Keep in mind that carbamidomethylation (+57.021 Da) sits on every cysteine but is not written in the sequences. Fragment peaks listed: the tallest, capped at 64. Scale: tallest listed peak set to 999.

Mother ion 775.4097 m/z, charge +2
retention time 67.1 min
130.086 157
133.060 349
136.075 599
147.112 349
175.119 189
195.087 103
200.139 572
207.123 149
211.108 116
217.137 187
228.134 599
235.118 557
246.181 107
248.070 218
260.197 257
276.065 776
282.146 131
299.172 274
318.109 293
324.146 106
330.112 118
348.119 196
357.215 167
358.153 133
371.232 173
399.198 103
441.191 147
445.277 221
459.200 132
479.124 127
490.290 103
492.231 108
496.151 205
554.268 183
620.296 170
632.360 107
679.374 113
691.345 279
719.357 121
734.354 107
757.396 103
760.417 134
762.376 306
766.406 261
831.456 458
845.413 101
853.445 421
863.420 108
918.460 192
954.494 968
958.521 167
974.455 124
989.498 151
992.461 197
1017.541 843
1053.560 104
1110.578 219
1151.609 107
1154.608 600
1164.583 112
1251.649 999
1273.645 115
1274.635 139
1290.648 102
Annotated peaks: y1-17 at 130.086, y1 at 147.112, a2 at 200.139, internal PH-28 at 207.123, b2-17 at 211.108, b2 at 228.134, internal PH at 235.118, y2 at 260.197, b3-17 at 282.146, b3 at 299.172, internal HW at 324.146, y3-18 at 371.232, y4 at 490.290, internal PHWAQ at 620.296, y6 at 632.360, b6 at 719.357, y7 at 760.417, prec-18^2+ at 766.406, y8 at 831.456, b8 at 918.460, b9 at 989.498, y9 at 1017.541, y10 at 1154.608, y11 at 1251.649, b12 at 1290.648
Rank 1: NLAPHWAQAATELK
Reliability: near certain
Modified residues: none
Elemental formula: C70H108N20O20
Precursor mass error: -0.0 ppm
Matched intensity: 48%
Bond coverage: 11 of 13
Measured neutral mass: 1548.805 Da
Residues whose order the peaks leave open: N1-L2, T11-E12

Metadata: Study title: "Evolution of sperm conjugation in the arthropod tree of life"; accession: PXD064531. Experimental condition: organism: Cuerna striata; material: spermatostyles (pooled from several males); extract: SDS-PAGE gel slice, in-gel tryptic digest; fraction: gel slice 2. Digested with trypsin. The spectra were recorded on Orbitrap Fusion Lumos.